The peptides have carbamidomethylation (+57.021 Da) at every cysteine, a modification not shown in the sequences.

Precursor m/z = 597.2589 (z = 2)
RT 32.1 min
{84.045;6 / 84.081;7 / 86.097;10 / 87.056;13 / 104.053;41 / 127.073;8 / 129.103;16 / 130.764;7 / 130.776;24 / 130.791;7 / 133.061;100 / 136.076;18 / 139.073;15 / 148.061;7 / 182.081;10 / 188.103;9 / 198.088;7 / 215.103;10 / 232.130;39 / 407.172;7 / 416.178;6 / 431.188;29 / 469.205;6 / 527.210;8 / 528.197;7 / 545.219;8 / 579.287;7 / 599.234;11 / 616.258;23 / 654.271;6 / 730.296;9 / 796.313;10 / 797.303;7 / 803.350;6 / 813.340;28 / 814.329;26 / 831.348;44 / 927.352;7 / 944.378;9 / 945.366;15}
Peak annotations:
| m/z | ion |
|---|---|
| 133.061 | y1+ +N |
| 232.130 | y2+ +V |
| 545.219 | b5+ |
| 616.258 | b6+ +A |
| 730.296 | b7+ +N |
| 831.348 | b8+ +T |
| 215.103 | y2-NH3+ |
| 198.088 | b2-H2O+ |
| 527.210 | b5-H2O+ |
| 528.197 | b5-NH3+ |
| 599.234 | b6-NH3+ |
| 813.340 | b8-H2O+ |
| 814.329 | b8-NH3+ |
| 944.378 | b9-H2O+ |
| 945.366 | b9-NH3+ |
| 87.056 | a1+ |
| 188.103 | a2+ |
| 803.350 | a8+ |
| 84.045 | immonium E-H2O |
| 104.053 | immonium M |
Matches:
#1 NTEEAANTMVN | 99%
Molecular formula: C46H76N14O21S; Precursor error: +0.2 ppm; Explained intensity: 66%; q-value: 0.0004; From protein: Polypyrimidine tract-binding protein 1 (PTBP1, P26599); Residues: 102-112

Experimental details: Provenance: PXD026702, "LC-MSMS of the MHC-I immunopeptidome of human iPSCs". Biological source: Homo sapiens. There was no protease digestion in this experiment. Which instrument? Q Exactive HF.